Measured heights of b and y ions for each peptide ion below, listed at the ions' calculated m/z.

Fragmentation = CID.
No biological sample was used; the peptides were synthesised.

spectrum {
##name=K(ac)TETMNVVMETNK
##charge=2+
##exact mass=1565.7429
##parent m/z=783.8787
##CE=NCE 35
mz | relative abundance | Annotation
--- | --- | ---
261.156 | 6 | y2+
272.160 | 17 | b2+
362.203 | 29 | y3+
374.171 | 1 | b6++
401.203 | 14 | b3+
423.705 | 2 | b7++
467.737 | 4 | y8++
473.239 | 14 | b8++
491.246 | 40 | y4+
502.251 | 11 | b4+
533.257 | 2 | y9++
538.759 | 3 | b9++
583.781 | 4 | y10++
603.281 | 17 | b10++
622.286 | 100 | y5+
633.291 | 15 | b5+
648.302 | 3 | y11++
698.826 | 9 | y12++
710.826 | 5 | b12++
721.355 | 82 | y6+
747.334 | 20 | b6+
820.423 | 25 | y7+
846.403 | 25 | b7+
934.466 | 74 | y8+
945.471 | 24 | b8+
1065.507 | 44 | y9+
1076.511 | 20 | b9+
1166.554 | 61 | y10+
1205.554 | 21 | b10+
1295.597 | 86 | y11+
1306.602 | 11 | b11+
1396.645 | 10 | y12+
1420.645 | 10 | b12+
}

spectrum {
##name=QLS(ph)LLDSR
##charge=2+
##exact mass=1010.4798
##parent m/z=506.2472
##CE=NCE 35
mz | relative abundance | Annotation
--- | --- | ---
175.119 | 12 | y1+
242.150 | 9 | b2+
245.635 | 5 | y4++
262.151 | 86 | y2+
302.177 | 4 | y5++
377.178 | 90 | y3+
385.676 | 8 | y6++
409.148 | 6 | b3+
442.218 | 17 | y7++
490.262 | 100 | y4+
522.232 | 7 | b4+
603.346 | 17 | y5+
635.316 | 26 | b5+
750.343 | 33 | b6+
770.344 | 23 | y6+
837.375 | 8 | b7+
883.428 | 8 | y7+
}

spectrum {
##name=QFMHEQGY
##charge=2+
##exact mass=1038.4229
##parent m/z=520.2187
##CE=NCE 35
mz | relative abundance | Annotation
--- | --- | ---
182.081 | 12 | y1+
239.103 | 10 | y2+
367.161 | 1 | y3+
407.175 | 1 | b3+
429.682 | 100 | b7++
496.204 | 2 | y4+
633.263 | 2 | y5+
673.276 | 2 | b5+
764.303 | 3 | y6+
801.335 | 4 | b6+
858.356 | 6 | b7+
}

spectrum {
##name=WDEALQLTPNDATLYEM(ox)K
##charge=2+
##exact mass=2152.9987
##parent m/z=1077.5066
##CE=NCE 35
mz | relative abundance | Annotation
--- | --- | ---
423.191 | 3 | y3+
431.156 | 2 | b3+
502.193 | 3 | b4+
586.254 | 9 | y4+
615.277 | 6 | b5+
699.338 | 7 | y5+
743.336 | 8 | b6+
800.386 | 6 | y6+
826.914 | 3 | y14++
856.420 | 16 | b7+
871.423 | 7 | y7+
926.953 | 2 | y16++
957.468 | 20 | b8+
986.450 | 3 | y8+
1100.493 | 2 | y9+
1197.546 | 100 | y10+
1283.590 | 3 | b11+
1298.593 | 67 | y11+
1354.627 | 2 | b12+
1411.677 | 25 | y12+
1455.675 | 2 | b13+
1539.736 | 11 | y13+
1568.759 | 5 | b14+
1652.820 | 3 | y14+
1723.857 | 1 | y15+
1731.822 | 3 | b15+
1860.865 | 2 | b16+
}